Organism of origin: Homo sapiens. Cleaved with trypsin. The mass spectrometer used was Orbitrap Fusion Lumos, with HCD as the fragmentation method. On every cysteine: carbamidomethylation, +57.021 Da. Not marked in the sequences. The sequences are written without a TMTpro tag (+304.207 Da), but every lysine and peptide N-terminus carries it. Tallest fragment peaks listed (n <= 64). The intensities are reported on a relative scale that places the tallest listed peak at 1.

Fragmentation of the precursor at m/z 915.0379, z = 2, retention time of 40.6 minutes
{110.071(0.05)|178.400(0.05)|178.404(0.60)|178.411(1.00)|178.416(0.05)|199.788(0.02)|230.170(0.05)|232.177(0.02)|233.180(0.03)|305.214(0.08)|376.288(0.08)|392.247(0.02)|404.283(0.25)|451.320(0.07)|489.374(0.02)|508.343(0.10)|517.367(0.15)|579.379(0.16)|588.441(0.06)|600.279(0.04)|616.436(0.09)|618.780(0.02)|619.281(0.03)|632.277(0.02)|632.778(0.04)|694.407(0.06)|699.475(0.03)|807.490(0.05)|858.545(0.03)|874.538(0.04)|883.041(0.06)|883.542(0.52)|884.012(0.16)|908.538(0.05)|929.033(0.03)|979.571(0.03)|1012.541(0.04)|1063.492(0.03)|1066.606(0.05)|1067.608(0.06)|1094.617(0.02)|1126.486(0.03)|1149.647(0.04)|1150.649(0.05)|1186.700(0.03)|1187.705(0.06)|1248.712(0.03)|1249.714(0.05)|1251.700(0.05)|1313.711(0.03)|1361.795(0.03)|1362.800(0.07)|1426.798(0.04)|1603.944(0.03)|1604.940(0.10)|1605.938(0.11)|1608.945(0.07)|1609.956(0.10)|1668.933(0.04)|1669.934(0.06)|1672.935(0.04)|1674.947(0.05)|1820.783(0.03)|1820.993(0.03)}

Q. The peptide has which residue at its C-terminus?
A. Lysine, written K.

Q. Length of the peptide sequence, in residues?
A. The peptide is 12 residues long.

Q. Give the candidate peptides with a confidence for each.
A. VIVM[+15.9949]SATLDAGK (0.99)

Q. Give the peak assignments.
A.
b1	404.283
y3	579.379
b2	517.367
y2	508.343
b3	616.436
a1	376.288
tag ion	305.214
y1	451.320
a3	588.441
y4	694.407
precursor-CH4SO 2+	883.041
y8 M+1	1067.608
y8	1066.606
y9-CH4SO M+1	1150.649
y6	908.538
y10-CH4SO M+1	1249.714
y5	807.490
y9-CH4SO	1149.647
y10-CH4SO	1248.712
y7	979.571
b4-CH4SO	699.475
y11-CH4SO	1361.795
b9-CH4SO	1186.700
a2	489.374

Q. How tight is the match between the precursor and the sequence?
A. theoretical_mz=915.0385; error=-0.7 ppm.

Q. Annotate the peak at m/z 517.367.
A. At m/z 517.367 the ion is b2, which denotes the first 2 residues (VI), charge 1+.